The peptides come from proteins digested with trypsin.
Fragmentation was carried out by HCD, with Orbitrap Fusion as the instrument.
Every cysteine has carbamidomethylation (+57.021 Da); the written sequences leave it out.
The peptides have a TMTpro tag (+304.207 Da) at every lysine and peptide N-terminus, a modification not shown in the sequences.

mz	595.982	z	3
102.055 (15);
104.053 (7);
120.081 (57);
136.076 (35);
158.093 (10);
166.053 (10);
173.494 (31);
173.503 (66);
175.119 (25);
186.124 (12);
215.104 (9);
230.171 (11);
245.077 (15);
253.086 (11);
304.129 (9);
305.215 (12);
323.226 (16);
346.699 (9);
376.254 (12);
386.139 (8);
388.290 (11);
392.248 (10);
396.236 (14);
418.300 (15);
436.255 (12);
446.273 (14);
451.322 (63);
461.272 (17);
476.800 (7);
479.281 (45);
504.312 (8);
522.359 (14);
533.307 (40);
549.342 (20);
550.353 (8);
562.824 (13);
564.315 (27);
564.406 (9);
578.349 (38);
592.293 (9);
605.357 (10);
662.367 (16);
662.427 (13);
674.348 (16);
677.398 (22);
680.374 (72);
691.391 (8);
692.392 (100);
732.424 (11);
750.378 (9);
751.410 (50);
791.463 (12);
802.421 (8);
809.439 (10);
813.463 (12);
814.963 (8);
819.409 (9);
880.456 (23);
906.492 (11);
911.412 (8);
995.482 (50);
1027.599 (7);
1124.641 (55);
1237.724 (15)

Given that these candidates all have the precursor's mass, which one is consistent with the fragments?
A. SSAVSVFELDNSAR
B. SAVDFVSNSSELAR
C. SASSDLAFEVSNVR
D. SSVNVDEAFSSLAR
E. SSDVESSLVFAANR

D; SSVNVDEAFSSLAR. In terms of matched b and y ions, the counts are 3 for A, 2 for B, 2 for C, 13 for D and 3 for E.

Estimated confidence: 99%
Peak annotations: 102.06 [imm E] | 120.08 [imm F] | 158.09 [y1-NH3] | 175.12 [y1] | 215.10 [VD internal] | 245.08 [DE internal] | 305.22 [cleaved tag] | 392.25 [b1] | 446.27 [y4] | 461.27 [b2-H2O] | 479.28 [b2] | 533.31 [y5] | 550.35 [a3] | 578.35 [b3] | 662.37 [y6-H2O] | 680.37 [y6] | 692.39 [b4] | 751.41 [y7] | 791.46 [b5] | 880.46 [y8] | 906.49 [b6] | 995.48 [y9]